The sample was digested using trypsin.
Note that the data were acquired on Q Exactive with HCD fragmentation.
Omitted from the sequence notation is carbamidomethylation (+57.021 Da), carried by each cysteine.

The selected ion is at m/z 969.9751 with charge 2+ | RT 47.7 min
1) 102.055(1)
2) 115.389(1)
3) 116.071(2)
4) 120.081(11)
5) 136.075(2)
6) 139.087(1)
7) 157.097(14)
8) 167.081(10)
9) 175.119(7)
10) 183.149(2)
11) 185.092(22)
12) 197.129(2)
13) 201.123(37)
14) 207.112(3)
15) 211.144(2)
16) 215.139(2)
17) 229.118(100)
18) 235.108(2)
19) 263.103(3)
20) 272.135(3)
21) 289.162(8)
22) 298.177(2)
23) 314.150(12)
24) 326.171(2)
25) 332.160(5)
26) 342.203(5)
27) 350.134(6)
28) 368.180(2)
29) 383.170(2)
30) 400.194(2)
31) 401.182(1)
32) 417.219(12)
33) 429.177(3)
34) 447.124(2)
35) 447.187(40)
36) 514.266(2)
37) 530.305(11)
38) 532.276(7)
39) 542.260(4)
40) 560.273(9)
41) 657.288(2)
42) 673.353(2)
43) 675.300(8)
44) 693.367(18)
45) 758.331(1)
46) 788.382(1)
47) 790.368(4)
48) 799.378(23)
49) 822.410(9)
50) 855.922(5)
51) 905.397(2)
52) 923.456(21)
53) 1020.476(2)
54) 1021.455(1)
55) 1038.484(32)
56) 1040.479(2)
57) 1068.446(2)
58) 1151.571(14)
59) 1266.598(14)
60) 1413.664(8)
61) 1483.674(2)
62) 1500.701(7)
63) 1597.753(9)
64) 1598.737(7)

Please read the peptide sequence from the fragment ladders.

Neutral mass 1937.936 Da (precursor m/z 969.9751, 2+).

y series | from C-terminus | start H2O + H+ (19.018):
y1 175.119: +156.101 = R
y2 289.162: +114.043 = N
y3 417.219: +128.057 = Q
y4 530.305: +113.086 = L/I
y5 693.367: +163.062 = Y
y6 822.410: +129.043 = E
y7 923.456: +101.046 = T
y8 1038.484: +115.028 = D
y9 1151.571: +113.087 = L/I
y10 1266.598: +115.027 = D
y11 1413.664: +147.066 = F
y12 1500.701: +87.037 = S
y13 1597.753: +97.052 = P
Step from the last y ion to MH+: 341.19 = an unassigned stretch

b ladder as read from the N-terminus, with a proton (1.007) as the base:
b2 229.118: +228.111 = a mass that would fit D + L/I, or E + V, or M + P
b3 342.203: +113.085 = L/I
b 673.353: +331.150 = an unassigned stretch
b 788.382: +115.029 = D

Together the steps give [228.111 Da]LPSFDLDTEYLQNR, with each open stretch written as its mass. L stands for leucine or isoleucine, which have the same mass.

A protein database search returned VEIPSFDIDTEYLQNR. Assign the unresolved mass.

Gap 228.111 -> VE (228.111)
The whole peptide comes to 1937.937 Da, against 1937.936 measured.

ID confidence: near certain
Peak labels: [(175.119, "y_1"), (289.162, "y_2"), (417.219, "y_3"), (530.305, "y_4"), (693.367, "y_5"), (822.410, "y_6"), (923.456, "y_7"), (1038.484, "y_8"), (1151.571, "y_9"), (1266.598, "y_10"), (1413.664, "y_11"), (1500.701, "y_12"), (1597.753, "y_13"), (799.378, "y_13 2+"), (855.922, "y_14 2+"), (229.118, "b_2"), (342.203, "b_3"), (673.353, "b_6"), (788.382, "b_7"), (272.135, "y_2-NH3"), (400.194, "y_3-NH3"), (1020.476, "y_8-H2O"), (1021.455, "y_8-NH3"), (1483.674, "y_12-NH3"), (790.368, "y_13-H2O 2+"), (201.123, "a_2"), (157.097, "internal PS-CO"), (167.081, "internal PS-H2O"), (183.149, "internal IP-CO"), (185.092, "internal PS"), (207.112, "internal SF-CO"), (211.144, "internal IP"), (235.108, "internal SF"), (263.103, "internal FD"), (298.177, "internal IPS"), (314.150, "internal PSF-H2O"), (332.160, "internal PSF"), (350.134, "internal SFD"), (447.187, "internal PSFD"), (560.273, "internal PSFDI"), (675.300, "internal PSFDID"), (102.055, "immonium E"), (120.081, "immonium F"), (136.075, "immonium Y")]